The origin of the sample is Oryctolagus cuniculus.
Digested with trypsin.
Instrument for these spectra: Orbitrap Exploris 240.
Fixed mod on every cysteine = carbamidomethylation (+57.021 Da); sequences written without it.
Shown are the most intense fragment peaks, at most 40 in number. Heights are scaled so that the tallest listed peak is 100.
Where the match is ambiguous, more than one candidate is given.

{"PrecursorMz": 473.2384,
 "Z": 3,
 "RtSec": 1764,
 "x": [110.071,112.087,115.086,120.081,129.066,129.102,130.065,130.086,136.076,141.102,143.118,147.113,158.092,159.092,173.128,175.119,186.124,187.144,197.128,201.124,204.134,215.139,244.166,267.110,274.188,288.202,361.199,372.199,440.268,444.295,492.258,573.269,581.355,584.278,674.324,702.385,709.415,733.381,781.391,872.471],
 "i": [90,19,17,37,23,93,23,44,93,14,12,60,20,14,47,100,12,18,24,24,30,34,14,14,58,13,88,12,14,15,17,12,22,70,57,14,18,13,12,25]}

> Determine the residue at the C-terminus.
R, that is, arginine.

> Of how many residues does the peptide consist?
It has 12 residues.

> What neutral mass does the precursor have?
Subtract 1.00728 from the m/z and multiply the result by 3: 1416.693 Da.

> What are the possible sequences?
GCSLQYQHAVVR
Confidence: 99%

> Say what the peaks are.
{"110.071": "imm. H", "112.087": "imm. R-NH3", "136.076": "imm. Y", "158.092": "y1-NH3", "175.119": "y1", "274.188": "y2", "444.295": "y4", "492.258": "y8-NH3^2", "581.355": "y5", "709.415": "y6", "872.471": "y7"}

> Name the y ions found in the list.
y1, y2, y4, y5, y6 and y7.

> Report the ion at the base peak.
It is y1 at m/z 175.119: the last residue (R), charge 1+.